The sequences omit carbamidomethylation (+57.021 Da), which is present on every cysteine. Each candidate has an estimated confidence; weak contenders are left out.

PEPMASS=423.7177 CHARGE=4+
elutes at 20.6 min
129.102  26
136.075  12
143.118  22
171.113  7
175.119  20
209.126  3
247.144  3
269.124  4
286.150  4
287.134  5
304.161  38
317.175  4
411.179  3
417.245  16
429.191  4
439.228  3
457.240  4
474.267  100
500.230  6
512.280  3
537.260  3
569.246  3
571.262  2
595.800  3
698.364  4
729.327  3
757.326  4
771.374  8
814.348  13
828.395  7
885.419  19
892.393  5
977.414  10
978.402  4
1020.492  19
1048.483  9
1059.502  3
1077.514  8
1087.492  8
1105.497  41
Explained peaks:
y4	474.267
b11	1105.497
y2	304.161
internal-GL-CO	143.118
y1	175.119
a10	1020.492
b9	885.419
y3	417.245
imm Y	136.075
b10	1048.483
b7	771.374
a11	1077.514
b11-H2O	1087.492
b8	828.395
internal-GL	171.113
y2-NH3	287.134
y4-NH3	457.240
y2-H2O	286.150
b5	537.260
internal-PHGGYG	569.246
y3++	209.126
Possible peptides: {"KYGTSPHGGYGLGLER": "near certain"}
Calculated monoisotopic mass: 1690.8427 Da
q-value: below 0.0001

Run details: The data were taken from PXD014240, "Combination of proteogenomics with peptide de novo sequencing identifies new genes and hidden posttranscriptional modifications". The origin of the sample is Sordaria macrospora. Sample details: strain: R19027 (wild type); genotype: wild type; genome: PRJNA391581; material: mycelium; time: 7 days; medium: BMM liquid medium; method: trypsin digestion, pH 8. Cleaved with trypsin.